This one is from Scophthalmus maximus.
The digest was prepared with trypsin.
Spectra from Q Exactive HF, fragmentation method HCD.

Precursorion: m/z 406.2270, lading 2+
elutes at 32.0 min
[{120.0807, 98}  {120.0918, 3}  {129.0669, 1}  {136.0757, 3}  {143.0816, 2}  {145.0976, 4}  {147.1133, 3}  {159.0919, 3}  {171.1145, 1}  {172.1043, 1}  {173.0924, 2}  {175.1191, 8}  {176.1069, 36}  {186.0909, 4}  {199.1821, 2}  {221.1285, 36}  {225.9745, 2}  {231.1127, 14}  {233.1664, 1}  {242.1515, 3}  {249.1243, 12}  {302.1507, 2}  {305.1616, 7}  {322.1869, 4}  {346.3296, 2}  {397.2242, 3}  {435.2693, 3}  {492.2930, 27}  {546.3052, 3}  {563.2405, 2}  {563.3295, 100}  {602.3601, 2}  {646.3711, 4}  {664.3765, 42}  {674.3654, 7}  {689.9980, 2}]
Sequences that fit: {"FTAGIFR": 0.99}
PTMs: none
Chemical formula: C39H58N10O9
Theoretical neutral mass: 810.4388 Da
Precursor mass error: +0.8 ppm
Intensity explained: 84%
Identified fragments:
175.1191  y1
322.1869  y2
435.2693  y3
492.2930  y4
563.3295  y5
664.3765  y6
249.1243  b2
305.1616  y2-17
546.3052  y5-17
646.3711  y6-18
231.1127  b2-18
302.1507  b3-18
221.1285  a2
397.2242  precursor-18^2
129.0669  int. AG
145.0976  int. TA-28
171.1145  int. GI
173.0924  int. TA
242.1515  int. AGI
120.0807  imm F